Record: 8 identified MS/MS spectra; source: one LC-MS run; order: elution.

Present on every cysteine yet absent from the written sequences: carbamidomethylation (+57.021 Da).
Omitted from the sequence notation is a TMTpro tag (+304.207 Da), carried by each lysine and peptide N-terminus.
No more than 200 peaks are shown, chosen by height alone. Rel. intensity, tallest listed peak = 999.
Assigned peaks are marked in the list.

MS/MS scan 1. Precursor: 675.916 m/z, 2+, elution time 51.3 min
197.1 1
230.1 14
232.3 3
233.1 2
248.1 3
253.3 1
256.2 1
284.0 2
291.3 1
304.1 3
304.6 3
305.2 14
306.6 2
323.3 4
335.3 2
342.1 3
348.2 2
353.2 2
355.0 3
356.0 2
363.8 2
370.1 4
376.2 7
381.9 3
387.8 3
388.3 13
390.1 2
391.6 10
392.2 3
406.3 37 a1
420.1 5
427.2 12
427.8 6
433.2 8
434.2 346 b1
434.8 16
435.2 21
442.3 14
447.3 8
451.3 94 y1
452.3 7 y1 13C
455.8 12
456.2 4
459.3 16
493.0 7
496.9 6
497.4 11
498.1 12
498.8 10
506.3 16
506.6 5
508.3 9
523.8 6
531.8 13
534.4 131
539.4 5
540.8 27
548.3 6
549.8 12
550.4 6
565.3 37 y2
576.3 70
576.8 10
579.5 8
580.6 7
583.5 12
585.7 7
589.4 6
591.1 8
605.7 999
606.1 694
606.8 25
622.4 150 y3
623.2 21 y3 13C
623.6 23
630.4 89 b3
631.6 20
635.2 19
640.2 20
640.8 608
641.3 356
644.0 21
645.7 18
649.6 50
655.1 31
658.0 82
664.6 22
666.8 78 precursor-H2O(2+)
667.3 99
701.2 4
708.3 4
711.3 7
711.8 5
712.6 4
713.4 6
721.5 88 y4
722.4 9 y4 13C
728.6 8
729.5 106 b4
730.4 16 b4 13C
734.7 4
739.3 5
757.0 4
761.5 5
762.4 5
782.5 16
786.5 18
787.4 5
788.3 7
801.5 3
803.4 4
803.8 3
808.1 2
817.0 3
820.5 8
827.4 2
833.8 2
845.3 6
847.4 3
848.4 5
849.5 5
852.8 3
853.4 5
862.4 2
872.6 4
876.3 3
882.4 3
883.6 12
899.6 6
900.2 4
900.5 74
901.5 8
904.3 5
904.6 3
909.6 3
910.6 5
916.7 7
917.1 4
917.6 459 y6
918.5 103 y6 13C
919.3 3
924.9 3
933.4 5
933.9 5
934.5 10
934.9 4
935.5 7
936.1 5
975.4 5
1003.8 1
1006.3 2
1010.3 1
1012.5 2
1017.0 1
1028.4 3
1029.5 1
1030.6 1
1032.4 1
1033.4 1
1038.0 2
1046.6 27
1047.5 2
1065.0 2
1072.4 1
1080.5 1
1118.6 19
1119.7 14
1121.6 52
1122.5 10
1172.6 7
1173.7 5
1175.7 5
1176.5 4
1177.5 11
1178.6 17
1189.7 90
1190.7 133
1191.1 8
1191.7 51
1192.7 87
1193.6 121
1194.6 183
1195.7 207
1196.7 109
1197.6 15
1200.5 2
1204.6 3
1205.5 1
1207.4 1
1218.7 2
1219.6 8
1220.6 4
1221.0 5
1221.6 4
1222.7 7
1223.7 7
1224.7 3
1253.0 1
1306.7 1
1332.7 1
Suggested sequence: EPVVGNK (0.99)
Matched intensity: 24% | Bond coverage: 5 of 6 | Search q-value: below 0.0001 | Organism: Streptomyces formicae | Measured neutral mass: 1349.817 Da

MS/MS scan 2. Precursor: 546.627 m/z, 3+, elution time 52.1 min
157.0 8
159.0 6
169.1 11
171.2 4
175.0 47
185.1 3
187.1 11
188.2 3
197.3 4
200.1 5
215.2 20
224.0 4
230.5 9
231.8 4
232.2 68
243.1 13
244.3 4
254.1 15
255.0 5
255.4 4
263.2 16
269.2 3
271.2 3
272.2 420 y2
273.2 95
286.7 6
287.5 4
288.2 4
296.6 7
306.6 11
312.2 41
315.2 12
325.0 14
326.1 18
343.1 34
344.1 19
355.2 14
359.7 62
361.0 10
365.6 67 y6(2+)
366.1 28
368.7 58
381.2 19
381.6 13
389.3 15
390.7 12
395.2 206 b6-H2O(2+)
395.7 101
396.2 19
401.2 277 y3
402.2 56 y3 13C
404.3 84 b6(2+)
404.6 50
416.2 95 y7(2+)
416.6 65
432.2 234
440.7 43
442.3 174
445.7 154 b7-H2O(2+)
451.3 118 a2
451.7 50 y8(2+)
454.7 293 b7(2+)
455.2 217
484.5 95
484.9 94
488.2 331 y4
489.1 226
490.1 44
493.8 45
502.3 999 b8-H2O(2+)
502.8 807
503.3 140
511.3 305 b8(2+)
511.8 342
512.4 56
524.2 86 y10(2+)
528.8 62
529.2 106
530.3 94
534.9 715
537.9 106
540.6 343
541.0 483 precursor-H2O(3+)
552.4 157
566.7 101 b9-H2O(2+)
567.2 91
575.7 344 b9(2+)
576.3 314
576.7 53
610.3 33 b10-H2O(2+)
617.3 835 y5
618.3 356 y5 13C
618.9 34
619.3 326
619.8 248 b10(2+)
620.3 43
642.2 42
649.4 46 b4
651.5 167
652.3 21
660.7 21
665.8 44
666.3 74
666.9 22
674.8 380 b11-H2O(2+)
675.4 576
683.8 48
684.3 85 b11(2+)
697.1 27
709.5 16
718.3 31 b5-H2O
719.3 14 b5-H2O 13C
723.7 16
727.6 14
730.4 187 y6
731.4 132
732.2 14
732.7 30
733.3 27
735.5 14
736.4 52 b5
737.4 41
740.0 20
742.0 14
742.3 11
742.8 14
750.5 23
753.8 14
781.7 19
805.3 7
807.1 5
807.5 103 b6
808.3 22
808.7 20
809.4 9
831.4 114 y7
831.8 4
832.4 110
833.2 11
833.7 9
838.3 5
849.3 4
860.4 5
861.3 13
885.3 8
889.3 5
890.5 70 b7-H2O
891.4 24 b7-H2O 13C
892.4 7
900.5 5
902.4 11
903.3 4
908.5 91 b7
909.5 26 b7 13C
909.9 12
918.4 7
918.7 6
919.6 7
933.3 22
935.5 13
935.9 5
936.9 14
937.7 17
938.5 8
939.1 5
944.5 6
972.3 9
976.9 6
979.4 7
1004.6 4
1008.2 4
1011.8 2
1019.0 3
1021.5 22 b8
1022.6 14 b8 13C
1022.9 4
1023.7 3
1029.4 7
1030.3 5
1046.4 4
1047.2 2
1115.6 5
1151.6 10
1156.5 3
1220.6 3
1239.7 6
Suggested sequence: SSLGSATIESEPR (0.99)
Matched intensity: 48% | Bond coverage: 9 of 12 | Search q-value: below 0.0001 | Organism: Streptomyces formicae | Measured neutral mass: 1636.859 Da

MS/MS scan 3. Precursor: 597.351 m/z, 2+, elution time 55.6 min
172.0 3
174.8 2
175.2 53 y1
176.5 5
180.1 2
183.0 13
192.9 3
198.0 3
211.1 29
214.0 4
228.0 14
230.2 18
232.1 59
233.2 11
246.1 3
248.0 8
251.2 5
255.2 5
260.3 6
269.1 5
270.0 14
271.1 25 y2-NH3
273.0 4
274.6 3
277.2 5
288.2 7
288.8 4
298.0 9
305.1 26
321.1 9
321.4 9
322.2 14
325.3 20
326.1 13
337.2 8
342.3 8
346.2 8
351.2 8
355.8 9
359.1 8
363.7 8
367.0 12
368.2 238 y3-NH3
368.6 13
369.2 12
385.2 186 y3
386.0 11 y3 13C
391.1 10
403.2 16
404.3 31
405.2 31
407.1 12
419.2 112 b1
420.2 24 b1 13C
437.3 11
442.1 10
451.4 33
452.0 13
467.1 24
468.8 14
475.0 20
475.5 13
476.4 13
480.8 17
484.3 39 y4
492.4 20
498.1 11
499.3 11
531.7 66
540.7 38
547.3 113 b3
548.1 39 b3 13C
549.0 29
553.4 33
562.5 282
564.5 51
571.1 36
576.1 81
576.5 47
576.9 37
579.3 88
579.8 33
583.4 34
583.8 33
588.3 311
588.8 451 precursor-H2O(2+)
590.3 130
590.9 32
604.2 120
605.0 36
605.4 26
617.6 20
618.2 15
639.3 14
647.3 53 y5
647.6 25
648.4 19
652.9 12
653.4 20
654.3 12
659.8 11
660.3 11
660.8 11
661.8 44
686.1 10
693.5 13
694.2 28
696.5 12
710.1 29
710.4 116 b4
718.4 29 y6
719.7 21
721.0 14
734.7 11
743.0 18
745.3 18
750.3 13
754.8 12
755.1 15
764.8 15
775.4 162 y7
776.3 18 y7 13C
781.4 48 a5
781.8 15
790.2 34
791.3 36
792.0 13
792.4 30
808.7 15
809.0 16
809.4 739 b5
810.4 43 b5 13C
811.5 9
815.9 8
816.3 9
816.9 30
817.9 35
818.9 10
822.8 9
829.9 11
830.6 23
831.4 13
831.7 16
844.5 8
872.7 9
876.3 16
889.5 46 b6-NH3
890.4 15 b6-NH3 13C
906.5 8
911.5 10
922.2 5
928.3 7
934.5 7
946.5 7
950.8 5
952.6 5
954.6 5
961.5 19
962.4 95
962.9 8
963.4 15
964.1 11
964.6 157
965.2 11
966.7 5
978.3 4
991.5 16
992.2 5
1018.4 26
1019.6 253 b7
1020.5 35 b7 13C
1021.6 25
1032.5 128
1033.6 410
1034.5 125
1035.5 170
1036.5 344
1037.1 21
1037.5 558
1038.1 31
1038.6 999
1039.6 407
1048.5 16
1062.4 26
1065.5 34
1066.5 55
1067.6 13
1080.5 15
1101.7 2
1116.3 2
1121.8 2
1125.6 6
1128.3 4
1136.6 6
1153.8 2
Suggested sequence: NGAYVPLR (0.99)
Matched intensity: 29% | Bond coverage: 6 of 7 | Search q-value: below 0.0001 | Organism: Streptomyces formicae | Measured neutral mass: 1192.687 Da

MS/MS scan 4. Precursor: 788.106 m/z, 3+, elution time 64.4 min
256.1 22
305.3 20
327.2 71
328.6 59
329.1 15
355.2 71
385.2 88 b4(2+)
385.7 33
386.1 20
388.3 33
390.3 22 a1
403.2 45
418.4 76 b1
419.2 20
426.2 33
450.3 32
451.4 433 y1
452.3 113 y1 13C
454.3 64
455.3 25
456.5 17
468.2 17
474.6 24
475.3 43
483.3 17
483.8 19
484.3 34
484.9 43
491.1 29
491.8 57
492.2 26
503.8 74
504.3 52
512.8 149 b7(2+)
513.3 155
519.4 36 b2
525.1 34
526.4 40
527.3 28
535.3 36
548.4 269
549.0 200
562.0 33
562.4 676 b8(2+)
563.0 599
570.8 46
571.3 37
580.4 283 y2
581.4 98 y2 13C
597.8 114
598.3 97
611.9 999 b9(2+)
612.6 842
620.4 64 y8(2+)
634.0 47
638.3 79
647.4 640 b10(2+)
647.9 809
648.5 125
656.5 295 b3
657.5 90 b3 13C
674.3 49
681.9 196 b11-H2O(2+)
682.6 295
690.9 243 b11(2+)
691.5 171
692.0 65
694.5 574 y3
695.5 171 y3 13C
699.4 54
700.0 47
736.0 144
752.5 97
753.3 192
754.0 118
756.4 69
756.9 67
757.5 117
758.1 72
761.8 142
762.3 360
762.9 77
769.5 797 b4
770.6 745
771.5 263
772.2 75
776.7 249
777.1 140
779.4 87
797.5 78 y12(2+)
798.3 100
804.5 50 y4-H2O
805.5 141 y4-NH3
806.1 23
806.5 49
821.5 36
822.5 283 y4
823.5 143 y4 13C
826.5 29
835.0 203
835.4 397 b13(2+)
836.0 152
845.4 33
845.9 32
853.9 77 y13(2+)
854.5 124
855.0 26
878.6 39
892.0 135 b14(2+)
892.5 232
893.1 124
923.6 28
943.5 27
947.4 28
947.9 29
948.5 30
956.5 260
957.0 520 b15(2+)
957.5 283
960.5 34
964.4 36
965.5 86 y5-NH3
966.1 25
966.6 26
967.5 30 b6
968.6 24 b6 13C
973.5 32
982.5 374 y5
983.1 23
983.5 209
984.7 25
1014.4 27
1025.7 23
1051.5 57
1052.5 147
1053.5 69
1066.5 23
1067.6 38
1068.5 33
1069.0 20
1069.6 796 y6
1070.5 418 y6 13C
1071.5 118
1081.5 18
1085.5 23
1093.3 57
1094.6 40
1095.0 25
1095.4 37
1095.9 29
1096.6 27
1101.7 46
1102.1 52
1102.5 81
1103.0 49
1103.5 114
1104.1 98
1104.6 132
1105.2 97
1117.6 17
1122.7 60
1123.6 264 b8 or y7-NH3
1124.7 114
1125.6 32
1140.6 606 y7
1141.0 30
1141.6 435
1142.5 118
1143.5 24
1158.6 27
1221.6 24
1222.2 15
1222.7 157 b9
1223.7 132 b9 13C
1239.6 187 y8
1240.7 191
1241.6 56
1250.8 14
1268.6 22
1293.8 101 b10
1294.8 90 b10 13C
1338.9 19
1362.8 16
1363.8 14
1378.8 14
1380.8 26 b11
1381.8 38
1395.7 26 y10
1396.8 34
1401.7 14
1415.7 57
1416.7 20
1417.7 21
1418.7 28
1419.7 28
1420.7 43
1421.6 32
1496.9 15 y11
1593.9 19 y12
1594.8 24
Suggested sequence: ITHLPTGVVASCQNEK (0.99)
Matched intensity: 45% | Bond coverage: 15 of 15 | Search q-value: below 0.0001 | Organism: Streptomyces formicae | Measured neutral mass: 2361.296 Da

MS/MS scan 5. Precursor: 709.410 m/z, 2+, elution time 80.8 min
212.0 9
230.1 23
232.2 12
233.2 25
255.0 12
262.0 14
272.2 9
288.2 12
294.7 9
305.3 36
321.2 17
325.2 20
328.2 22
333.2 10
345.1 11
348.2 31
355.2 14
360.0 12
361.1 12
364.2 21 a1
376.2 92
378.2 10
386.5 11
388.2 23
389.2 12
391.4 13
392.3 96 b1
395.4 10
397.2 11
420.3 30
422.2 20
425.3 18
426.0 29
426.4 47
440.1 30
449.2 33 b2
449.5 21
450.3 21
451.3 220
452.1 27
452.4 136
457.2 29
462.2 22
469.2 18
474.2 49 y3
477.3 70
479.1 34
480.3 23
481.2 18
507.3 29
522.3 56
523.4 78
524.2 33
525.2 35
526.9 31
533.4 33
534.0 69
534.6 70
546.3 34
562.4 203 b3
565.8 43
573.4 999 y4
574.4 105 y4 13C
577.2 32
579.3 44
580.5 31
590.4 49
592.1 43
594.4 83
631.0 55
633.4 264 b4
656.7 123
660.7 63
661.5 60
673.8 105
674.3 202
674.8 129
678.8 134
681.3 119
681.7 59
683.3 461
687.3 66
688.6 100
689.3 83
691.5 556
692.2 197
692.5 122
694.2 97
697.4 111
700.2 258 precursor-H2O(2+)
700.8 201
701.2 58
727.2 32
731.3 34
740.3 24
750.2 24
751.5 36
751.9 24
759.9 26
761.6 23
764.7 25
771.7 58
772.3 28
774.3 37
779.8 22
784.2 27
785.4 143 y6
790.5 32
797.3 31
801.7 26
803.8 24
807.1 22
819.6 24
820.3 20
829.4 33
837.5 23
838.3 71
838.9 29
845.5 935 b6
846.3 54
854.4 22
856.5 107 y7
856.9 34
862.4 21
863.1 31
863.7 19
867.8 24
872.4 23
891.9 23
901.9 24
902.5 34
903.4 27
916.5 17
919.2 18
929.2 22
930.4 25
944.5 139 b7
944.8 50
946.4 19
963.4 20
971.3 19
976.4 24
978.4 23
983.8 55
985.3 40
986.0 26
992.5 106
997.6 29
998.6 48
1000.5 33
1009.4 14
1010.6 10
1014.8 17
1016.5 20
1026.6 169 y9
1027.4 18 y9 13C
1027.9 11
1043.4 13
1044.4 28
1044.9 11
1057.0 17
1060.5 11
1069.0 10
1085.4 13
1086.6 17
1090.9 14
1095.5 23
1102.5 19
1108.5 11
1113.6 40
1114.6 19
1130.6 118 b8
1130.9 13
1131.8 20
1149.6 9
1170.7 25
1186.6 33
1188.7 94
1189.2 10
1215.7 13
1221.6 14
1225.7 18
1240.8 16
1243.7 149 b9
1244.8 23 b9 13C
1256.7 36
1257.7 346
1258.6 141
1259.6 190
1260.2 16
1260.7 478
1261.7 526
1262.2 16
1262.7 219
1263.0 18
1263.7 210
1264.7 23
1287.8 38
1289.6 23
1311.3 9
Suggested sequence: SGLAPDVWLR (0.99)
Matched intensity: 28% | Bond coverage: 8 of 9 | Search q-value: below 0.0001 | Organism: Streptomyces formicae | Measured neutral mass: 1416.805 Da

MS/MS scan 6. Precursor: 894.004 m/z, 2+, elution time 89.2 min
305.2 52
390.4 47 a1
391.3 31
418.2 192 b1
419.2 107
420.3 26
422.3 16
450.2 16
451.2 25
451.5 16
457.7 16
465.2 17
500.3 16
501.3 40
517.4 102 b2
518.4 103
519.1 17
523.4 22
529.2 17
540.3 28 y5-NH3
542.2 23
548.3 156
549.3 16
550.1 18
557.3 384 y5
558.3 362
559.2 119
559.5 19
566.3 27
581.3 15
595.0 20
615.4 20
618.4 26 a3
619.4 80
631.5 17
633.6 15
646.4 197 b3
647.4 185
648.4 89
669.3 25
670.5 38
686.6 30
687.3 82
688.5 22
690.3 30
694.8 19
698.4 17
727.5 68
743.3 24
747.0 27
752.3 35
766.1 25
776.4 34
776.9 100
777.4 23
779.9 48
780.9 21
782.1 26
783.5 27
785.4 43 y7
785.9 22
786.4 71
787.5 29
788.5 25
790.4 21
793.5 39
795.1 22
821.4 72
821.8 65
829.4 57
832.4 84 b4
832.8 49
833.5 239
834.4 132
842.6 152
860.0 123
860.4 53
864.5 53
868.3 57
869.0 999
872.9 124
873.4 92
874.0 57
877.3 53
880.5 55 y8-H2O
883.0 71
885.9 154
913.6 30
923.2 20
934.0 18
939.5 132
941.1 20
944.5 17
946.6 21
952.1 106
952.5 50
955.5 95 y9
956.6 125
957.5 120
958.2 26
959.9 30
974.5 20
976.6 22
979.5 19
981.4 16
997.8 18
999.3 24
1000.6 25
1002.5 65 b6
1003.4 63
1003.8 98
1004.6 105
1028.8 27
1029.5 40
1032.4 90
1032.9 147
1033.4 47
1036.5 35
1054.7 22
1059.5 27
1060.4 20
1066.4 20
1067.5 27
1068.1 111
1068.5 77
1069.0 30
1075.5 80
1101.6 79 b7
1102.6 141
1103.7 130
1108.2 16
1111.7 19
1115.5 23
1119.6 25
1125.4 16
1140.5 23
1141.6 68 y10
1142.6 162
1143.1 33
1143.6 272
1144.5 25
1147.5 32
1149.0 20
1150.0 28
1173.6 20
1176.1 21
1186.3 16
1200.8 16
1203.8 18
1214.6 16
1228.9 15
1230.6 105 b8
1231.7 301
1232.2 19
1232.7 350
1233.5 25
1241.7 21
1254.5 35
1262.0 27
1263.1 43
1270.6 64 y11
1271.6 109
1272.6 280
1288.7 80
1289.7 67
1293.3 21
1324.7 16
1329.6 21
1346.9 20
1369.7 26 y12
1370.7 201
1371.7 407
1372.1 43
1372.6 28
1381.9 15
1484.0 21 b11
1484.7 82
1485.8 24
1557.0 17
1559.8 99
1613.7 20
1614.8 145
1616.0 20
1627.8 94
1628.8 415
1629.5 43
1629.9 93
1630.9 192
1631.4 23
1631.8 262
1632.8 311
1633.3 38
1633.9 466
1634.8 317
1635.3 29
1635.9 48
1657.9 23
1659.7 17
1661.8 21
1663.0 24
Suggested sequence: LVEWGLVEGPVER (0.90)
Matched intensity: 11% | Bond coverage: 8 of 12 | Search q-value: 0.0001 | Organism: Streptomyces formicae | Measured neutral mass: 1785.993 Da

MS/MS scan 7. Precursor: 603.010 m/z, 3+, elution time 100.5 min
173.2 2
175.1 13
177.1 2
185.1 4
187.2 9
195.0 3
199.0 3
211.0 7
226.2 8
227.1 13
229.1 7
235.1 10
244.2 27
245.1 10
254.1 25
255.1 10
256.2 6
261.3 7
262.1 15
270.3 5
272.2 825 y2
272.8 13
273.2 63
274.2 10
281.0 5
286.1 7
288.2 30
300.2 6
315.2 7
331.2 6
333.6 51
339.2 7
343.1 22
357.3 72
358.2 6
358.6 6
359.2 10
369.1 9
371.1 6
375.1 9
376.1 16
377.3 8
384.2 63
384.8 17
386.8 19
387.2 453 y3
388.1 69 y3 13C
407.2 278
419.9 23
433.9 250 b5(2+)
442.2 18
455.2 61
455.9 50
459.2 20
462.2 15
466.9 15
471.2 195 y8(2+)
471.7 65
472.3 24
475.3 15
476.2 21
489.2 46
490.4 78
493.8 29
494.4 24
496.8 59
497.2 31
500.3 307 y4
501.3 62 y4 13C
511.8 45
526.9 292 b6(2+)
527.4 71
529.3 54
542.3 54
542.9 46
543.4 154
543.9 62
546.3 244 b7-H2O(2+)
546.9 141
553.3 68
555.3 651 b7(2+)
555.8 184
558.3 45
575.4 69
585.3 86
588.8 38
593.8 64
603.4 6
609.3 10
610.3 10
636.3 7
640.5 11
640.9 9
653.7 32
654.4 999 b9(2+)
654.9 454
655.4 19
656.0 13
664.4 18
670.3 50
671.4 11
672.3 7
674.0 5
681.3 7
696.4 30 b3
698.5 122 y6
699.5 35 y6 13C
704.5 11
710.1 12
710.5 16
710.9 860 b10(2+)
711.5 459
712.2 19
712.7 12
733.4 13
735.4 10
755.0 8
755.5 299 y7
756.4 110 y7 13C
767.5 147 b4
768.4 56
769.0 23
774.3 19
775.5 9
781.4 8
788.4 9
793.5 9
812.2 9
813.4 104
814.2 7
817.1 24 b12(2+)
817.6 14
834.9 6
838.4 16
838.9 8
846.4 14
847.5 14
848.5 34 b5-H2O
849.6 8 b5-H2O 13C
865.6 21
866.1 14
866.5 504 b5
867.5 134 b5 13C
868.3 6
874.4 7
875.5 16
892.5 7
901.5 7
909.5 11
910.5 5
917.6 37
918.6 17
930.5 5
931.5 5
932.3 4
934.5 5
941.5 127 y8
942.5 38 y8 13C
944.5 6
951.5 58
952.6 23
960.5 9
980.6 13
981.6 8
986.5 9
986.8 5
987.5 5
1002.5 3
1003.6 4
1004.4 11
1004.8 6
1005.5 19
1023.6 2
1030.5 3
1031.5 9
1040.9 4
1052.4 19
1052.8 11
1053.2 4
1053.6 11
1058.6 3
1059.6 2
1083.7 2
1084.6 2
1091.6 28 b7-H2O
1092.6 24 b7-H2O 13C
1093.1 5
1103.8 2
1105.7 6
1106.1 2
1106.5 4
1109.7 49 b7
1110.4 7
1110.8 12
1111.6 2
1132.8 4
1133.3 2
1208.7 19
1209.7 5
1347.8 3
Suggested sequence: VYEAVWGVVLDPR (0.99)
Matched intensity: 59% | Bond coverage: 9 of 12 | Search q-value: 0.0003 | Organism: Streptomyces formicae | Measured neutral mass: 1806.008 Da

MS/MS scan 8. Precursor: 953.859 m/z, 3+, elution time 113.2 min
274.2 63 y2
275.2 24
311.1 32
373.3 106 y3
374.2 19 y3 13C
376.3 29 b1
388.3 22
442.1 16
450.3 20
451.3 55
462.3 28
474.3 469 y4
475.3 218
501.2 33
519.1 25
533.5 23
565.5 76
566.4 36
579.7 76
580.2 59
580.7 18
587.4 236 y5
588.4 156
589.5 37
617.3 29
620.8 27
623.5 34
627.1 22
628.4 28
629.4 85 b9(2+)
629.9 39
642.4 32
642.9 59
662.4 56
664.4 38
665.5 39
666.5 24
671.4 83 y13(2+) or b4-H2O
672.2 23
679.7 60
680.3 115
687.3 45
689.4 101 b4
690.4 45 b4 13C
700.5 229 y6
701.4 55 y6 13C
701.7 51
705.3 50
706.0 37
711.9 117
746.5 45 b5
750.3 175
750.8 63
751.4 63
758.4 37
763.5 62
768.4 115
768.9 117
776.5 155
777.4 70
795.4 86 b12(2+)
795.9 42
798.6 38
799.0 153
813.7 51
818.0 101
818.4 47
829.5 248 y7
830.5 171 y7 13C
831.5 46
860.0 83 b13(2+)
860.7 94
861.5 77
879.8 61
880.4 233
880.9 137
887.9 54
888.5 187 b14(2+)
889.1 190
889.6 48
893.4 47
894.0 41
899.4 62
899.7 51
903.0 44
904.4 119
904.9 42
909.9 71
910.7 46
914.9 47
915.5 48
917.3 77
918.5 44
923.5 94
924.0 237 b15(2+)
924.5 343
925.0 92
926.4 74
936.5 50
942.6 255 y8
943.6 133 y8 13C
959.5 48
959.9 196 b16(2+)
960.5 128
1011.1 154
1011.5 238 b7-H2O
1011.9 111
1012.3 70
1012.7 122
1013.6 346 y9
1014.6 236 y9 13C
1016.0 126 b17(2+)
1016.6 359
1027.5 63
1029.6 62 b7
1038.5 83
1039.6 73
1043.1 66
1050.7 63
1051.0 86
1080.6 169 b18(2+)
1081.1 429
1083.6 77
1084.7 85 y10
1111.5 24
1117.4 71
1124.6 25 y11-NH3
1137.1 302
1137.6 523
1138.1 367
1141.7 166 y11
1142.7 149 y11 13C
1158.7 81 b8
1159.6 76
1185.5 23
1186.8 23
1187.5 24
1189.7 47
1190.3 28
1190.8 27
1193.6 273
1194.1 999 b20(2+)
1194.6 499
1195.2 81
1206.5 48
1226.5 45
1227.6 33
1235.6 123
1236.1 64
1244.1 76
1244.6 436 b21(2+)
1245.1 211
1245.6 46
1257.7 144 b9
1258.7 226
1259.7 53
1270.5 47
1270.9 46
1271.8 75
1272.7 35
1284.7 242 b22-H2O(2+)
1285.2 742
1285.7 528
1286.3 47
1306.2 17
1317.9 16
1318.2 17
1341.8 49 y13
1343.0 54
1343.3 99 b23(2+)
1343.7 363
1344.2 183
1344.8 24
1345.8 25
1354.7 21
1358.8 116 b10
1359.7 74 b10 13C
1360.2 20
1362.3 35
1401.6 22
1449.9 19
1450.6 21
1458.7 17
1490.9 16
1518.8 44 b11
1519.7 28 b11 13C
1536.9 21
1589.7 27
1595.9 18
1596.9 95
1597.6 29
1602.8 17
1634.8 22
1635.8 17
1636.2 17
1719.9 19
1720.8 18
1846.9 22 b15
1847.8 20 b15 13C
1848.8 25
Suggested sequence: AVLTGPWEVTCAEGAALELITVVR (0.99)
Matched intensity: 35% | Bond coverage: 20 of 23 | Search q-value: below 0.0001 | Organism: Streptomyces formicae | Measured neutral mass: 2858.555 Da

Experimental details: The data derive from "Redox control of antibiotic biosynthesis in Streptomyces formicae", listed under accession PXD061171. The sample was prepared from Streptomyces formicae. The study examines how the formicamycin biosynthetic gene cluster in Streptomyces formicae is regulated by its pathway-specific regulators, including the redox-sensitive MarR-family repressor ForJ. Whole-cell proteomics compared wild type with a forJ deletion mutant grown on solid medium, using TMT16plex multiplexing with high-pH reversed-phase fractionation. Experimental condition: material: whole-cell biomass; medium: SFM agar; time: 5 days growth. The proteins were cleaved with trypsin. The spectra come from Orbitrap Eclipse, and fragmentation was by CID. Fragments were measured at unit resolution, so match them within 0.5 m/z.